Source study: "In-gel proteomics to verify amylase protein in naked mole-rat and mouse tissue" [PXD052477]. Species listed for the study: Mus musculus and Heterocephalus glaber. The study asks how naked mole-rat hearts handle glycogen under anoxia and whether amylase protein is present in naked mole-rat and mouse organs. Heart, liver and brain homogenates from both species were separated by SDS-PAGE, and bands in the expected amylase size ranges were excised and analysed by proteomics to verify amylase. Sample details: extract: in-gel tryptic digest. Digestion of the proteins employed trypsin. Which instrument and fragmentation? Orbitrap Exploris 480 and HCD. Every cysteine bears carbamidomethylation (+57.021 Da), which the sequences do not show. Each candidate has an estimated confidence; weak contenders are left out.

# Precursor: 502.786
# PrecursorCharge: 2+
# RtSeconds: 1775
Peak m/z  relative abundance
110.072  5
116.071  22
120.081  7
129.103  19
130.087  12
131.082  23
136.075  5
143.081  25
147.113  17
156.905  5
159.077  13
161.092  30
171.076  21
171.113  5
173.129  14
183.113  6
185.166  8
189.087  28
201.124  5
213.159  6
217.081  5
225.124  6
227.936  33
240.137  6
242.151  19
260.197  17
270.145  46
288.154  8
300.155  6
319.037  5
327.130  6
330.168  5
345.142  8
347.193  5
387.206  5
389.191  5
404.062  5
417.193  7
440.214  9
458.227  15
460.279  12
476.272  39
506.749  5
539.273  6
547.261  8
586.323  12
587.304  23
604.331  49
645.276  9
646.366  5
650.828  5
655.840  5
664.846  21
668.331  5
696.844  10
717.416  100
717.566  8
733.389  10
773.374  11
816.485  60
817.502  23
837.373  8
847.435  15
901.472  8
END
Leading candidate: STVLQSELK
Confidence in the match: 0.99
Chemical formula: C43H77N11O16 | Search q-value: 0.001 | From protein: Geranylgeranyl transferase type-2 subunit alpha (Rabggta, A0AAX6QHM1) | Position in protein: 364-372 | Taxon: Heterocephalus glaber | Order not fixed by the main ion series: S1-T2, S6-E7
Peak annotations: y(1) 147.11; y(2) 260.20; y(4) 476.27; y(5) 604.33; y(6) 717.42; y(7) 816.49; b(2) 189.09; b(3) 288.15; y(1)-H2O 129.10; y(1)-NH3 130.09; y(5)-H2O 586.32; y(5)-NH3 587.30; b(2)-H2O 171.08; b(3)-H2O 270.15; a(2) 161.09; internal-TV-CO 173.13; internal-TV-H2O 183.11; internal-VL-CO 185.17; internal-TV 201.12; internal-VL 213.16; internal-SE 217.08; internal-LQ 242.15; internal-QSE-H2O 327.13; internal-SEL 330.17; internal-QSE 345.14; internal-LQSE 458.23
Another precursor seems to contribute: SANSWLAEK/2 at m/z 503.25, with b(2) 159.08; y(3) 347.19; y(4) 460.28; y(6) 733.39; y(7) 847.44